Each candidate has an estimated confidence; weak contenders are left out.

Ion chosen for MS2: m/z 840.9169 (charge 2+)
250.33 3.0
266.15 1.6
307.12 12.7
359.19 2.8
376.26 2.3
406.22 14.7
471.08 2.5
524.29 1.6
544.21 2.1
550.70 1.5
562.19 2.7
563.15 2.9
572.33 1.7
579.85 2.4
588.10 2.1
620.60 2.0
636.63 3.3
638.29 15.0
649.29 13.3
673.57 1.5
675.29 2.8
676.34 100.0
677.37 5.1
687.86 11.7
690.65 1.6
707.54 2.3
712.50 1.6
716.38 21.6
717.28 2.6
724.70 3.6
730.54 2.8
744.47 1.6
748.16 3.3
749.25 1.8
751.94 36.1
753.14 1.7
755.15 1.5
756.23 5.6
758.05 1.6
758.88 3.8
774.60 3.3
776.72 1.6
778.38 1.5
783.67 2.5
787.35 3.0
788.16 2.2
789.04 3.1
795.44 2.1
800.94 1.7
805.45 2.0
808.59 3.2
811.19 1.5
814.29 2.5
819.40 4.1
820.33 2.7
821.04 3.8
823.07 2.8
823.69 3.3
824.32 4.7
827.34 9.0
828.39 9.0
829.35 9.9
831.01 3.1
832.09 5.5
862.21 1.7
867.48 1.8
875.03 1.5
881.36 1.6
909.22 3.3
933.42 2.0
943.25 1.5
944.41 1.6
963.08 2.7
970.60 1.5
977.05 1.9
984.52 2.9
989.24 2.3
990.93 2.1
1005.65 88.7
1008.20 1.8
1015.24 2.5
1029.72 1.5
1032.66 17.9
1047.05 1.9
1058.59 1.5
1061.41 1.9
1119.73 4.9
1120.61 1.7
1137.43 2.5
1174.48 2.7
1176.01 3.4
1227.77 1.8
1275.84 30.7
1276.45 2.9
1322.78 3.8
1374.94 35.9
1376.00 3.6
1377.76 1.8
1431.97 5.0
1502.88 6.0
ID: [+229.1629]-EFGIPC[+57.0215]VSGVVGAC[+57.0215]
Reliability: firm
Mods: a TMT 6/10/11-plex tag on the N-terminus, carbamidomethylation on C6 and carbamidomethylation on C14
Calculated monoisotopic mass: 1679.8214 Da
Mass error: -1.3 ppm
Backbone bonds with an ion: 8 of 13
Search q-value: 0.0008
Neutral mass: 1679.819 Da
Cleavage: one end was not made by the enzyme
Order taken from the database: F2-I4, P5-V7, G9-V10
Matched peaks: 250.33 [y2+]; 307.12 [y3+]; 359.19 [b1+]; 406.22 [y4+]; 649.29 [y7+]; 676.34 [b4+]; 677.37 [b4+ isotope]; 730.54 [y8-H2O+]; 832.09 [prec-H2O++]; 1005.65 [y10+]; 1032.66 [b7+]; 1119.73 [b8+]; 1120.61 [b8+ isotope]; 1275.84 [b10+]; 1322.78 [y13+]; 1374.94 [b11+]; 1376.00 [b11+ isotope]; 1431.97 [b12+]; 1502.88 [b13+]

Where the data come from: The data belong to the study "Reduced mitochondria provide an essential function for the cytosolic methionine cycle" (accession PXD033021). Source species: Paratrimastix pyriformis. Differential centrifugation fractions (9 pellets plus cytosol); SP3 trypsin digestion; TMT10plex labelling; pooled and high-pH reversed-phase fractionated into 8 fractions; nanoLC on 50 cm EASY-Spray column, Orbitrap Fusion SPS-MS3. Sample conditions: material: cells; tmt channels: differential centrifugation subcellular fractions (LOPIT). Proteins were cut into peptides with trypsin. Data were collected with CID fragmentation on Orbitrap Fusion. Fragments were measured at unit resolution, so match them within 0.5 m/z.